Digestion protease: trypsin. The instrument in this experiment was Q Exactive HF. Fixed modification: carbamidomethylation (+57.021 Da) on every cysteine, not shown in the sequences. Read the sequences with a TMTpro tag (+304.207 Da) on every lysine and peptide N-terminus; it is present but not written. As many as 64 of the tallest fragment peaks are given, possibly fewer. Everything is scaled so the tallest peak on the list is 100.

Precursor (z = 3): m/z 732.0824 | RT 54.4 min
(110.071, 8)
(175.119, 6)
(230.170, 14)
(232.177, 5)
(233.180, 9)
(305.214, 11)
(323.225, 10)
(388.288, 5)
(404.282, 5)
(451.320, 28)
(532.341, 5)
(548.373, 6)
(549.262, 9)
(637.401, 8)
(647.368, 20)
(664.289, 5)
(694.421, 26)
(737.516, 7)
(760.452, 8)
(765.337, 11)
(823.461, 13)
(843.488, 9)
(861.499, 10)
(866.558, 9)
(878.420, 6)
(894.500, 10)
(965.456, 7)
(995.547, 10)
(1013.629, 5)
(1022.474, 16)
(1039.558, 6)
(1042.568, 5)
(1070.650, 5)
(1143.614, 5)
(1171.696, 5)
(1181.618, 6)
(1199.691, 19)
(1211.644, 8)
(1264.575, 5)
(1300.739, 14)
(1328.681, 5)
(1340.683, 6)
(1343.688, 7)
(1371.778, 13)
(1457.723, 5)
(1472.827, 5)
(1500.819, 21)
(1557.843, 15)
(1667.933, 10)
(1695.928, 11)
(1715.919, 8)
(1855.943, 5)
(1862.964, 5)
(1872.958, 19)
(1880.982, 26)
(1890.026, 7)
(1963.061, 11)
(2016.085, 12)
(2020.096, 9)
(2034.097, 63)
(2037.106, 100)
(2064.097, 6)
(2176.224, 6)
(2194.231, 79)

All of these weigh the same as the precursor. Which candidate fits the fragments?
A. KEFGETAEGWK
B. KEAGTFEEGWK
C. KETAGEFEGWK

Option A: KEFGETAEGWK. b and y ions that find a matching peak: 18 for A, 11 for B and 11 for C.

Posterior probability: 0.99
Peak annotations:
- 451.320: y1 +K
- 637.401: y2 +W
- 694.421: y3 +G
- 823.461: y4 +E
- 894.500: y5 +A
- 995.547: y6 +T
- 1181.618: y8 +GE
- 1328.681: y9 +F
- 1457.723: y10 +E
- 737.516: b1 +K
- 866.558: b2 +E
- 1013.629: b3 +F
- 1070.650: b4 +G
- 1199.691: b5 +E
- 1300.739: b6 +T
- 1371.778: b7 +A
- 1500.819: b8 +E
- 1557.843: b9 +G
- 1171.696: a5
- 1472.827: a8
- 2194.231: p
- 305.214: intact tag
Probable second peptide in the scan: VQDLTAGGQGSLTDTGSER, charge 3, m/z 732.71; its peaks: y1 175.119, b2 532.341, y5 549.262, b3 647.368, y6 664.289, b4 760.452, y7 765.337, b5 861.499, y8 878.420, y9 965.456, y10 1022.474, y13 1264.575